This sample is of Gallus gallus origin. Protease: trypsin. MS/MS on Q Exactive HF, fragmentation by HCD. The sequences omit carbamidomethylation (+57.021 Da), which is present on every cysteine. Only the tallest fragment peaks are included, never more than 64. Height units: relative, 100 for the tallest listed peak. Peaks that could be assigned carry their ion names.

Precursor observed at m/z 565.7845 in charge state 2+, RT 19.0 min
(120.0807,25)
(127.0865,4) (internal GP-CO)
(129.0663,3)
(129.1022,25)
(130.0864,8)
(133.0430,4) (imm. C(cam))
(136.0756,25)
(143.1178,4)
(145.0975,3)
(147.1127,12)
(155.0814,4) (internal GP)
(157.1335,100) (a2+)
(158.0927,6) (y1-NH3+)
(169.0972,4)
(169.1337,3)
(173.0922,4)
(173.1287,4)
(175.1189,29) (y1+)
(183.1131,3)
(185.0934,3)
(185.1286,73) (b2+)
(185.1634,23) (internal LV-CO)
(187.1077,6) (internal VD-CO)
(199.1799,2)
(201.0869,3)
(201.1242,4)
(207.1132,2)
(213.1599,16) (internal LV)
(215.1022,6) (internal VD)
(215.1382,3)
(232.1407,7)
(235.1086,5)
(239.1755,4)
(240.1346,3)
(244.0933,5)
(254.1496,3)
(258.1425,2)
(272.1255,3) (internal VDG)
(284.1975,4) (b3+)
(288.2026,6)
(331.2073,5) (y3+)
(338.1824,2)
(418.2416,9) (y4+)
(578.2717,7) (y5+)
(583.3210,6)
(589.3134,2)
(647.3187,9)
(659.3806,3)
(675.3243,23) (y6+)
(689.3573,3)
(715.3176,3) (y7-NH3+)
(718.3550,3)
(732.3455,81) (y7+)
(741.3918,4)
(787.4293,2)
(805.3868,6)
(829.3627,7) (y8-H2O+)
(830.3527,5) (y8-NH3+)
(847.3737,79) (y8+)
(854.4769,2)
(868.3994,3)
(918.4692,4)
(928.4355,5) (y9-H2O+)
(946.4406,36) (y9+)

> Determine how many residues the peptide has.
The peptide is 11 residues long.

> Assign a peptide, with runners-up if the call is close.
ALVDGPCSGVR
Posterior probability: 0.99

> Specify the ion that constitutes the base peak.
The peak at m/z 157.1335 is assigned to a2+, which represents the first 2 residues (AL), charge 1+, minus CO.